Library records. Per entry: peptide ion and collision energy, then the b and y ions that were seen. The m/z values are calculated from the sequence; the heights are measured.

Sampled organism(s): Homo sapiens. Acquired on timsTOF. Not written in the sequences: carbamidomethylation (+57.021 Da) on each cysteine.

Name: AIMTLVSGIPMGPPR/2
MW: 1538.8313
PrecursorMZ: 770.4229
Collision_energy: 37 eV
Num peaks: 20
316.169 12 b3
369.224 6 y3
417.217 18 b4
426.246 8 y4
530.301 17 b5
557.286 15 y5
629.369 18 b6
654.339 100 y6
716.401 20 b7
767.423 14 y7
773.423 20 b8
824.445 24 y8
886.507 5 b9
911.477 59 y9
983.559 4 b10
1010.545 17 y10
1123.629 5 y11
1171.621 4 b12
1224.677 9 y12
1355.717 7 y13

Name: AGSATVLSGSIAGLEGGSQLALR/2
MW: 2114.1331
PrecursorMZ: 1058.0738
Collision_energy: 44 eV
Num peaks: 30
287.135 65 b4
288.203 79 y2
359.240 38 y3
388.183 63 b5
472.324 75 y4
487.251 79 b6
600.335 27 b7
600.383 100 y5
687.367 85 b8
687.415 24 y6
744.389 24 b9
744.436 40 y7
801.458 29 y8
831.421 61 b10
930.500 69 y9
944.505 74 b11
1015.542 51 b12
1043.584 29 y10
1072.563 40 b13
1100.606 41 y11
1171.643 54 y12
1185.647 67 b14
1284.727 64 y13
1314.690 43 b15
1371.711 45 b16
1371.759 24 y14
1428.733 76 b17
1428.781 36 y15
1515.765 43 b18
1515.812 55 y16

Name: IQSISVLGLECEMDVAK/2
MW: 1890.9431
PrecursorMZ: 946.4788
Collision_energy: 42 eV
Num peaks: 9
317.218 48 y3
329.182 100 b3
628.366 43 b6
692.328 53 y6
741.451 18 b7
852.359 32 y7
1151.507 50 y10
1264.591 34 y11
1450.692 28 y13

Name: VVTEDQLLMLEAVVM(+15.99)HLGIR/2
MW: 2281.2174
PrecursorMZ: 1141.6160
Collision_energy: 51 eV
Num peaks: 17
300.192 28 b3
345.224 93 y3
458.309 34 y4
544.261 81 b5
595.367 100 y5
672.320 44 b6
742.403 49 y6
785.404 57 b7
841.471 34 y7
898.488 40 b8
940.540 24 y8
1011.577 29 y9
1029.529 57 b9
1140.619 15 y10
1142.613 100 b10
1253.703 22 y11
1384.744 61 y12

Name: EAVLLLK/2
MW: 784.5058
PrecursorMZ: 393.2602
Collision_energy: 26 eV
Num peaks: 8
260.197 28 y2
300.155 10 b3
373.281 98 y3
413.239 11 b4
486.365 100 y4
585.433 88 y5
639.408 7 b6
656.471 7 y6

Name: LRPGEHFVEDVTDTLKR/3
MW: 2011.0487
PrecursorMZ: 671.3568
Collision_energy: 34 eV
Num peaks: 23
345.688 90 b6++
416.748 41 y7++
419.222 100 b7++
468.756 15 b8++
517.346 18 y4
533.277 35 b9++
538.783 33 y9++
553.309 28 b5
590.791 58 b10++
632.373 51 y5
640.325 17 b11++
690.368 37 b6
730.381 17 y12++
733.420 12 y6
748.362 47 b13++
832.489 17 y7
837.437 19 b7
871.939 26 y15++
936.505 25 b8
947.516 39 y8
1076.558 25 y9
1175.627 13 y10
1279.643 17 b11

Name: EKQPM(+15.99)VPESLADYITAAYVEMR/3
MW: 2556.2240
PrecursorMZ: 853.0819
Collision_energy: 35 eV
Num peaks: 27
258.145 34 b2
306.159 31 y2
386.203 27 b3
521.747 38 b9++
534.270 51 y4
613.808 49 b11++
630.292 20 b5
671.321 50 b12++
697.334 82 y5
701.837 51 y12++
729.360 59 b6
752.853 40 b13++
768.371 54 y6
809.395 100 b14++
839.408 54 y7
859.919 45 b15++
895.438 43 b16++
930.956 64 b17++
940.456 69 y8
1012.488 33 b18++
1037.995 28 y18++
1042.487 35 b9
1053.540 53 y9
1062.022 27 b19++
1155.571 25 b10
1341.635 18 b12
1504.699 18 b13

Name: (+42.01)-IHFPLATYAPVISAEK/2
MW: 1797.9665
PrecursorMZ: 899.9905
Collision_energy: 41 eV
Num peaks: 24
276.155 13 y2
293.161 49 b2
347.193 13 y3
434.225 14 y4
440.229 100 b3
537.282 4 b4
547.309 31 y5
646.377 14 y6
650.366 8 b5
721.403 13 b6
743.430 9 y7
814.467 33 y8
822.451 13 b7
977.530 11 y9
985.514 10 b8
1056.551 27 b9
1078.578 15 y10
1149.615 24 y11
1252.672 9 b11
1262.699 5 y12
1359.752 25 y13
1365.757 5 b12
1506.820 13 y14
1643.879 7 y15